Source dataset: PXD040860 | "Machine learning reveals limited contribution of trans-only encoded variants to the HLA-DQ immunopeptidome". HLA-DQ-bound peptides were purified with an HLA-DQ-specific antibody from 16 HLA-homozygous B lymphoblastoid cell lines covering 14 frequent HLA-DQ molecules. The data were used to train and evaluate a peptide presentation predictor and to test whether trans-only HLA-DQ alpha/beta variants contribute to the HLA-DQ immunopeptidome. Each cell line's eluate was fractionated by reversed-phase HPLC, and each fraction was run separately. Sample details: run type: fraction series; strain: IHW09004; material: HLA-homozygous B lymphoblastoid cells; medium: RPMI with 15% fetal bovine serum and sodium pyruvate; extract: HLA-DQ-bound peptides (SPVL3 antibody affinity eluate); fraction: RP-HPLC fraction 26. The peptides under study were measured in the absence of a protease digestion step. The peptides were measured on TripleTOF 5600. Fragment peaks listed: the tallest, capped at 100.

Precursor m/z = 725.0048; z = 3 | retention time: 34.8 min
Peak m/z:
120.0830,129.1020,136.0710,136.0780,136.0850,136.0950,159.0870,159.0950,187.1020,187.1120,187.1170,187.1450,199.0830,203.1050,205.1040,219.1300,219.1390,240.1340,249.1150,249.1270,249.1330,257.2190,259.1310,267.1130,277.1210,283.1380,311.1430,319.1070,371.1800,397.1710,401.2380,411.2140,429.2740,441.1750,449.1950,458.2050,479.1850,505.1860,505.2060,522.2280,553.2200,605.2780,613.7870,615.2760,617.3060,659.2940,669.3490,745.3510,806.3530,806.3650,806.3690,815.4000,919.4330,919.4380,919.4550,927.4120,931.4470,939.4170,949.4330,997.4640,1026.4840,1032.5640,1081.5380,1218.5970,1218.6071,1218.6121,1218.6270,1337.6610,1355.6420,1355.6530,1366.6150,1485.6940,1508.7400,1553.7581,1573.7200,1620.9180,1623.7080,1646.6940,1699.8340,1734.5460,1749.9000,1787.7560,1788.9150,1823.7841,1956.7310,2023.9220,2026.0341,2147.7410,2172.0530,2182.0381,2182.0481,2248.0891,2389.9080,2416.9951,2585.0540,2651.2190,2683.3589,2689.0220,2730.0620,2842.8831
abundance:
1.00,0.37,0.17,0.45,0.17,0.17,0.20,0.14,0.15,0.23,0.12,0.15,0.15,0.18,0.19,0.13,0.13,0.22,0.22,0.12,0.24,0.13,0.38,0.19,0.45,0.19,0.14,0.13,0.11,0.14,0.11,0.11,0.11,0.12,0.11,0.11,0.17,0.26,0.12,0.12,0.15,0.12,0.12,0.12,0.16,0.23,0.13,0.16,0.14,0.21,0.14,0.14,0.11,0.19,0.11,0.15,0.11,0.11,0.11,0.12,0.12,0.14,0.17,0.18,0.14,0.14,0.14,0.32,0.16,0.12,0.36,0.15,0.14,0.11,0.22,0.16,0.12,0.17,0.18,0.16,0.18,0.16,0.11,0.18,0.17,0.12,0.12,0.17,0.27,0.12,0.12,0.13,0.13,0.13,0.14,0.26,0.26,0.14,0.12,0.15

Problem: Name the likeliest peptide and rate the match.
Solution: {"FESWMHHWLLFEMSRH": "high"}

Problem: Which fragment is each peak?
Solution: 659.2940 [y5]; 806.3650 [y6]; 919.4380 [y7]; 1032.5640 [y8]; 1218.6071 [y9]; 1355.6530 [y10]; 1623.7080 [y12]; 277.1210 [b2]; 931.4470 [b14^2]; 1337.6610 [y10-H2O]; 669.3490 [y10-H2O^2]; 249.1270 [a2]; 120.0830 [imm. F]

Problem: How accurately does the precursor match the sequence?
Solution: The theoretical value, m/z 725.0013, yields a relative error of +4.8 ppm.